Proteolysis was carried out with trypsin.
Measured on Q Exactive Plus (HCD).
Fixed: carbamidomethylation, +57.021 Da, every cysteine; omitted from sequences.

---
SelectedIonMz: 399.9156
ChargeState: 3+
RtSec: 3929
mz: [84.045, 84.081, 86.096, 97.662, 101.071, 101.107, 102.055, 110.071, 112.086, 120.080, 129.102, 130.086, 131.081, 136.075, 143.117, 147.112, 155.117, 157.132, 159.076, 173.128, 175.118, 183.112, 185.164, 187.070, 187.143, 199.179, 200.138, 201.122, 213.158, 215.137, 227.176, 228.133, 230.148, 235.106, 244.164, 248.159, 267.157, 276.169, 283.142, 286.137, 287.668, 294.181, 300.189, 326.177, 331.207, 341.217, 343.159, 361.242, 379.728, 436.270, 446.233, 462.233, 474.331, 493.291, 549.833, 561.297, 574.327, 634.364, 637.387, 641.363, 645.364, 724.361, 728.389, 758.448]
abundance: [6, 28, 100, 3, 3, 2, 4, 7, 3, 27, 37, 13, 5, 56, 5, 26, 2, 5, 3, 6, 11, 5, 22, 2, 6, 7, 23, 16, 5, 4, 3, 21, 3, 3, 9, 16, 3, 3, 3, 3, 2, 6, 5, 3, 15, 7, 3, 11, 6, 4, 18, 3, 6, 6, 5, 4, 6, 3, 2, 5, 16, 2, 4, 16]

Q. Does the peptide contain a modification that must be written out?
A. Yes, the peptide has deamidation on N8.

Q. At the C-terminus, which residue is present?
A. R, that is, arginine.

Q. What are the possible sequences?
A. VLNILAKN[+0.9840]GVR
Chance of being right: 0.99
Next best: n/a

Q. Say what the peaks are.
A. imm(L/I) = 86.096, imm(K-NH3) = 84.081, a2 = 185.164, y4 = 446.233, y7 = 758.448, y6 = 645.364, y3 = 331.207, y1 = 175.118, internal LNI = 341.217, y5 = 574.327, y9++ = 493.291, y7++ = 379.728, y10++ = 549.833, b2 = 213.158, y8++ = 436.270, imm(R-NH3) = 112.086, y5++ = 287.668, imm(K) = 101.107